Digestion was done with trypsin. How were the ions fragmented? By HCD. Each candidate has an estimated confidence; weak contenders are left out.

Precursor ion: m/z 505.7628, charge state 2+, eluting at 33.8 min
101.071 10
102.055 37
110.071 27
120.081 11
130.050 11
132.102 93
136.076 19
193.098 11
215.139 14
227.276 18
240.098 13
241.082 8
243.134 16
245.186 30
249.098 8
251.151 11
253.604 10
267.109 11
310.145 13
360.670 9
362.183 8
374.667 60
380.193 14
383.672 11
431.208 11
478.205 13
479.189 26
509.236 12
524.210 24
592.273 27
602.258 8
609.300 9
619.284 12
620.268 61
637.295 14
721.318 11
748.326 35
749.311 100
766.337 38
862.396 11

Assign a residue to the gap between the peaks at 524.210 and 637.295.
The distance between the peaks is 113.085, which fits the residue mass of leucine or isoleucine (L/I), 113.084.

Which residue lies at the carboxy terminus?
L/I = leucine or isoleucine.

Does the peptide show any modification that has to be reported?
No.

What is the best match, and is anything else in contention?
QEEHIELI (98%)

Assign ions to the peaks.
ion	m/z
a1	101.07
immonium E	102.06
immonium H	110.07
y1	132.10
internal IE-CO	215.14
b2-H2O	240.10
b2-NH3	241.08
internal IE	243.13
y2	245.19
internal EH-H2O	249.10
internal HI	251.15
b4-H2O++	253.60
internal EH	267.11
b5-H2O++	310.15
internal EHI-H2O	362.18
b6-H2O++	374.67
internal EHI	380.19
b6++	383.67
b7-H2O++	431.21
internal EEHI	509.24
b4	524.21
a5	609.30
b5-H2O	619.28
b5-NH3	620.27
b5	637.30
b6-H2O	748.33
b6-NH3	749.31
b6	766.34
b7-NH3	862.40